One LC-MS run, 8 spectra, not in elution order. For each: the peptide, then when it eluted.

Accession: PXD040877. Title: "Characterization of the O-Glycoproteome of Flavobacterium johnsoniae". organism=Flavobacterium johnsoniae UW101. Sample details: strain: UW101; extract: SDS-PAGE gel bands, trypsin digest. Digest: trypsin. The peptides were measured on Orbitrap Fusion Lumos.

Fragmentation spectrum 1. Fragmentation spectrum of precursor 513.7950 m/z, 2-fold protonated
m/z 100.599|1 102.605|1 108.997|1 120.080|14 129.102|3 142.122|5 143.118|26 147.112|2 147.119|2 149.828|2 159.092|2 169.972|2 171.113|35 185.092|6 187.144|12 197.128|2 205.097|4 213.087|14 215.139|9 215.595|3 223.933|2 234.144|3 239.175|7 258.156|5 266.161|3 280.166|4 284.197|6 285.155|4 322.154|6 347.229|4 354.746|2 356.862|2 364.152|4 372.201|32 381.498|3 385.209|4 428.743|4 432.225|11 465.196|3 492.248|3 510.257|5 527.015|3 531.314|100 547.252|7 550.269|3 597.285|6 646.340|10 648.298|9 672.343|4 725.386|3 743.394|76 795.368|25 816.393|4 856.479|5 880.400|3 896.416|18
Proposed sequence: GLLPDPSLSK
Chance of being right: 99%
Competing matches: n/a
Annotated peaks: 531.314 [y(5)]; 743.394 [y(7)]; 171.113 [b(2)]; 372.201 [y(7)++]; 143.118 [a(2)]; 213.087 [PD internal]; 646.340 [y(6)]; 597.285 [PDPSLS internal]; 284.197 [b(3)]; 185.092 [PS internal]; 856.479 [y(8)]; 510.257 [PDPSL internal]; 347.229 [y(3)]; 428.743 [y(8)++]; 385.209 [PSLS internal]; 234.144 [y(2)]; 725.386 [y(7)-H2O]; 266.161 [y(5)++]; 129.102 [y(1)-H2O]; 147.112 [y(1)]
Retention time: 33.4 min

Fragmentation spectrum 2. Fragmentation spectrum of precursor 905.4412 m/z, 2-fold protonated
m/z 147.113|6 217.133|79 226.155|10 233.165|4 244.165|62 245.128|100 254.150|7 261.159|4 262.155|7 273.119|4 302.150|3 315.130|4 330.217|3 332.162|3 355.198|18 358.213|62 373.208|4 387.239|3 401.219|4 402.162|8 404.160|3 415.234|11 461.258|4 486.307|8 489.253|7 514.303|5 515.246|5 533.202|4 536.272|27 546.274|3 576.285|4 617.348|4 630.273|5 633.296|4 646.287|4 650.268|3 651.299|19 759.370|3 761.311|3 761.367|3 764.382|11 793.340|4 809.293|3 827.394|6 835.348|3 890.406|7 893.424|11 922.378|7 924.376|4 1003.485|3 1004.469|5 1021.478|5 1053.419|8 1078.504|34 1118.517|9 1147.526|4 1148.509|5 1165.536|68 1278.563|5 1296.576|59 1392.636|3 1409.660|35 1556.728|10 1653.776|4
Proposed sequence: GVPFLMSGQEIDYEPK
Chance of being right: 99%
Competing matches: n/a
Annotated peaks: 245.128 [PF internal]; 217.133 [PF-CO internal]; 1165.536 [y(10)]; 358.213 [PFL internal]; 244.165 [y(2)]; 1296.576 [y(11)]; 1409.660 [y(12)]; 1078.504 [y(9)]; 536.272 [y(4)]; 651.299 [y(5)]; 355.198 [y(3)-H2O]; 893.424 [y(7)]; 764.382 [y(6)]; 226.155 [a(3)]; 1556.728 [y(13)]; 486.307 [a(5)]; 402.162 [SGQE internal]; 489.253 [PFLM internal]; 254.150 [b(3)]; 147.113 [y(1)]; 827.394 [y(14)++]; 514.303 [b(5)]; 1021.478 [y(8)]; 1278.563 [y(11)-H2O]; 1148.509 [y(10)-NH3]; 315.130 [GQE internal]; 1147.526 [y(10)-H2O]; 233.165 [FL-CO internal]; 401.219 [b(4)]; 261.159 [FL internal]; 373.208 [y(3)]; 576.285 [PFLMS internal]; 273.119 [SGQ internal]; 1653.776 [y(14)]; 404.160 [MSGQ internal]; 1392.636 [y(12)-NH3]; 332.162 [LMS internal]
Retention time: 41.0 min

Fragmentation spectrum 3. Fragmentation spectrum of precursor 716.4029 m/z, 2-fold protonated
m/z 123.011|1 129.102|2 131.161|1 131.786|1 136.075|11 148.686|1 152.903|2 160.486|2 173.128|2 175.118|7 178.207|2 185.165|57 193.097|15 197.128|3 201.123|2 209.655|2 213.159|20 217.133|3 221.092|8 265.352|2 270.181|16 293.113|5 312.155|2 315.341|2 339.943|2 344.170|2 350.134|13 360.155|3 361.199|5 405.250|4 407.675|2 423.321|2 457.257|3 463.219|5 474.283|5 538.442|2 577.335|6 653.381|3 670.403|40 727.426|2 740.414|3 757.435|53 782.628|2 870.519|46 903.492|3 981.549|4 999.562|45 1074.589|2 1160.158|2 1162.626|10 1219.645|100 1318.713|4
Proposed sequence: LVGYELSPVLWR
Chance of being right: 99%
Competing matches: n/a
Annotated peaks: 1219.645 [y(10)]; 185.165 [a(2)]; 757.435 [y(6)]; 870.519 [y(7)]; 999.562 [y(8)]; 670.403 [y(5)]; 213.159 [b(2)]; 270.181 [b(3)]; 193.097 [GY-CO internal]; 350.134 [GYE internal]; 136.075 [Y immonium]; 1162.626 [y(9)]; 221.092 [GY internal]; 175.118 [y(1)]; 463.219 [GYEL internal]; 474.283 [y(3)]; 361.199 [y(2)]; 293.113 [YE internal]; 1318.713 [y(11)]; 981.549 [y(8)-H2O]; 653.381 [y(5)-NH3]; 197.128 [PV internal]; 457.257 [y(3)-NH3]; 740.414 [y(6)-NH3]; 201.123 [LS internal]; 344.170 [y(2)-NH3]; 173.128 [LS-CO internal]
Retention time: 43.1 min

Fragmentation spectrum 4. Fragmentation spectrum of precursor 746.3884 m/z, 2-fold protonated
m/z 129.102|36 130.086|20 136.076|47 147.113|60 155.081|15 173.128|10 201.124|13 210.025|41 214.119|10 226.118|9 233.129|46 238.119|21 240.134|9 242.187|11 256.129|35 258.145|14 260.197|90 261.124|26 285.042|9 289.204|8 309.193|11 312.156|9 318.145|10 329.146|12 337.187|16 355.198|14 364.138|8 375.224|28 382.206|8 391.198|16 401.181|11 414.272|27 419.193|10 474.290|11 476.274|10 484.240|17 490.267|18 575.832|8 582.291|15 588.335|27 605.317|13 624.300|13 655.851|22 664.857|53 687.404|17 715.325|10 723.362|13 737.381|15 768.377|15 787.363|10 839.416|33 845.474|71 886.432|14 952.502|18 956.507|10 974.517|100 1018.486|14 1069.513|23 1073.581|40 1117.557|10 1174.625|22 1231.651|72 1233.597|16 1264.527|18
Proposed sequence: YPGTVEGTVNVDIK
Chance of being right: 99%
Competing matches: n/a
Annotated peaks: 974.517 [y(9)]; 260.197 [y(2)]; 1231.651 [y(12)]; 845.474 [y(8)]; 147.113 [y(1)]; 664.857 [y(13)++]; 136.076 [Y immonium]; 233.129 [a(2)]; 1073.581 [y(10)]; 129.102 [y(1)-H2O]; 256.129 [PGT internal]; 375.224 [y(3)]; 588.335 [y(5)]; 261.124 [b(2)]; 655.851 [y(13)-H2O++]; 1174.625 [y(11)]; 238.119 [PGT-H2O internal]; 130.086 [y(1)-NH3]; 484.240 [PGTVE internal]; 687.404 [y(6)]; 391.198 [a(4)]; 155.081 [PG internal]; 737.381 [precursor-H2O++]; 886.432 [b(9)-H2O]; 355.198 [PGTV internal]; 258.145 [GTV internal]; 1018.486 [b(10)]; 201.124 [TV internal]; 329.146 [NVD internal]; 401.181 [b(4)-H2O]; 474.290 [y(4)]; 242.187 [y(2)-H2O]; 1117.557 [b(11)]; 787.363 [b(8)-H2O]; 419.193 [b(4)]; 956.507 [y(9)-H2O]; 214.119 [VN internal]; 318.145 [b(3)]; 173.128 [TV-CO internal]; 240.134 [GTV-H2O internal]
Retention time: 32.3 min

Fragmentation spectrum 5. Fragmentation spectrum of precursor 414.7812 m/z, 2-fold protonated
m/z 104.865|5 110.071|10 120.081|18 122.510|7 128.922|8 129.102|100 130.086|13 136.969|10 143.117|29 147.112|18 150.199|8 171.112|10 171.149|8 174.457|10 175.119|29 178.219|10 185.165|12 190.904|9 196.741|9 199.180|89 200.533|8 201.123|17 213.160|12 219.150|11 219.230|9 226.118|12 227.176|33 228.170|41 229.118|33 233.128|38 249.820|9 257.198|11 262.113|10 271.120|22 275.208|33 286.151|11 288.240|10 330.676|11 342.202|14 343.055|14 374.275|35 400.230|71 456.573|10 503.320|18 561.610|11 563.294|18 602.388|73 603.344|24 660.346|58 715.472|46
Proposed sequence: ILVEVKK
Chance of being right: 99%
Competing matches: n/a
Annotated peaks: 129.102 [y(1)-H2O]; 199.180 [a(2)]; 602.388 [y(5)]; 715.472 [y(6)]; 374.275 [y(3)]; 227.176 [b(2)]; 275.208 [y(2)]; 503.320 [y(4)]; 147.112 [y(1)]; 342.202 [LVE internal]; 130.086 [y(1)-NH3]; 257.198 [y(2)-H2O]
Retention time: 21.5 min

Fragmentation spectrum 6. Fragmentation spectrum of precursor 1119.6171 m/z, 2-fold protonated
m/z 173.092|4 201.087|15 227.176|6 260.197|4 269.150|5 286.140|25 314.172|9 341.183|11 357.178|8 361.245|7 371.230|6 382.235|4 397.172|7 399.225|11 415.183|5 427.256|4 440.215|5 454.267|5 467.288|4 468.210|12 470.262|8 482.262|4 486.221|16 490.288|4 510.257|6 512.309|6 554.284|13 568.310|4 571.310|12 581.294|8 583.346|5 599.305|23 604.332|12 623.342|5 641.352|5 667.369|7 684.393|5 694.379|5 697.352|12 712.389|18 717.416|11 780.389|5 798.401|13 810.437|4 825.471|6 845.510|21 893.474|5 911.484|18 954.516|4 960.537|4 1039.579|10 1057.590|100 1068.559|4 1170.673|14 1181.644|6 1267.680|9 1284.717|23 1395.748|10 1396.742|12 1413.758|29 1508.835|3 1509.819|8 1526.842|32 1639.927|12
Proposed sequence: AELGDLLLENIPDKLNETLK
Chance of being right: 99%
Competing matches: n/a
Annotated peaks: 1057.590 [y(9)]; 1526.842 [y(13)]; 1413.758 [y(12)]; 286.140 [LGD internal]; 1284.717 [y(11)]; 599.305 [b(6)]; 845.510 [y(7)]; 712.389 [b(7)]; 486.221 [b(5)]; 201.087 [b(2)]; 1170.673 [y(10)]; 697.352 [PDKLNE internal]; 1639.927 [y(14)]; 571.310 [a(6)]; 604.332 [y(5)]; 468.210 [b(5)-H2O]; 1396.742 [y(12)-NH3]; 341.183 [PDK internal]; 717.416 [y(6)]; 399.225 [LGDL internal]; 1039.579 [y(9)-H2O]; 1395.748 [y(12)-H2O]; 314.172 [b(3)]; 1267.680 [y(11)-NH3]; 357.178 [LEN internal]; 581.294 [b(6)-H2O]; 470.262 [LLEN internal]; 1509.819 [y(13)-NH3]; 361.245 [y(3)]; 1181.644 [b(11)]; 227.176 [LL internal]; 825.471 [b(8)]; 415.183 [ELGD internal]; 684.393 [a(7)]; 440.215 [NIPD internal]; 694.379 [b(7)-H2O]; 454.267 [IPDK internal]; 260.197 [y(2)]; 490.288 [y(4)]; 568.310 [PDKLN internal]; 1068.559 [b(10)]; 960.537 [y(8)]; 954.516 [b(9)]; 173.092 [a(2)]; 1508.835 [y(13)-H2O]
Retention time: 45.2 min

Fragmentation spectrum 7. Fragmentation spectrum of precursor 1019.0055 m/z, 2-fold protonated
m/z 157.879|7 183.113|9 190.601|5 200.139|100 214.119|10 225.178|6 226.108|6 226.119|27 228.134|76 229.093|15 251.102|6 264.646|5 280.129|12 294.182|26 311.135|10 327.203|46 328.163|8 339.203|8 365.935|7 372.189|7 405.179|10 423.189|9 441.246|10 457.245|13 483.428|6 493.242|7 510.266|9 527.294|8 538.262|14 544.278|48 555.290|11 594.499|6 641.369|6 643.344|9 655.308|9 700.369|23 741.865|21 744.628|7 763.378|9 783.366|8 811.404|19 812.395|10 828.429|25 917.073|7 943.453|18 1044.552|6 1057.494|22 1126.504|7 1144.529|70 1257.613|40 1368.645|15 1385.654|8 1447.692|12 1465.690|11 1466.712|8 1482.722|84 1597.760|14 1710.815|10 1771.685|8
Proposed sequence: NIVNNPQLSNDQGVSYFK
Chance of being right: 99%
Competing matches: n/a
Annotated peaks: 200.139 [a(2)]; 1482.722 [y(13)]; 228.134 [b(2)]; 1144.529 [y(10)]; 544.278 [y(4)]; 327.203 [b(3)]; 1257.613 [y(11)]; 226.119 [PQ internal]; 294.182 [y(2)]; 828.429 [y(7)]; 700.369 [y(6)]; 1057.494 [y(9)]; 741.865 [y(13)++]; 811.404 [y(7)-NH3]; 943.453 [y(8)]; 229.093 [NN internal]; 1368.645 [y(12)-NH3]; 538.262 [b(5)-NH3]; 457.245 [y(3)]; 555.290 [b(5)]; 1465.690 [y(13)-NH3]; 214.119 [VN internal]; 1710.815 [y(15)]; 441.246 [b(4)]; 655.308 [PQLSND internal]; 763.378 [b(7)-NH3]; 643.344 [y(5)]; 328.163 [VNN internal]; 339.203 [PQL internal]; 527.294 [a(5)]; 372.189 [QGVS internal]; 251.102 [SY internal]
Retention time: 34.8 min

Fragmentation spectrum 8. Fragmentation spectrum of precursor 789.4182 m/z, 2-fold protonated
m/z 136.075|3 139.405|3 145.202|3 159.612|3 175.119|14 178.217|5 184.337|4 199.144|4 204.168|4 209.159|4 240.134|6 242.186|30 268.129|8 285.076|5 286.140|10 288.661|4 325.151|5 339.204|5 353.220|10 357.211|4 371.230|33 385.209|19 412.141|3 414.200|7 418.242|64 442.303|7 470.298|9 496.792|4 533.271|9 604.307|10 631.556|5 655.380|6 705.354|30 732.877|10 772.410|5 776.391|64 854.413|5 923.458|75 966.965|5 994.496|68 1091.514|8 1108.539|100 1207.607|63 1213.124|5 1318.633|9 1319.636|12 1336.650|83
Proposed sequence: LKEVNAFATADGSVR
Chance of being right: 99%
Competing matches: n/a
Annotated peaks: 1108.539 [y(11)]; 1336.650 [y(13)]; 923.458 [y(9)]; 994.496 [y(10)]; 418.242 [y(4)]; 776.391 [y(8)]; 1207.607 [y(12)]; 371.230 [b(3)]; 705.354 [y(7)]; 242.186 [b(2)]; 175.119 [y(1)]; 1319.636 [y(13)-NH3]; 604.307 [y(6)]; 353.220 [b(3)-H2O]; 732.877 [y(14)++]; 1318.633 [y(13)-H2O]; 533.271 [y(5)]; 470.298 [b(4)]; 1091.514 [y(11)-NH3]; 442.303 [a(4)]; 414.200 [EVNA internal]; 655.380 [b(6)]; 339.204 [KEV-H2O internal]; 357.211 [KEV internal]
Retention time: 26.6 min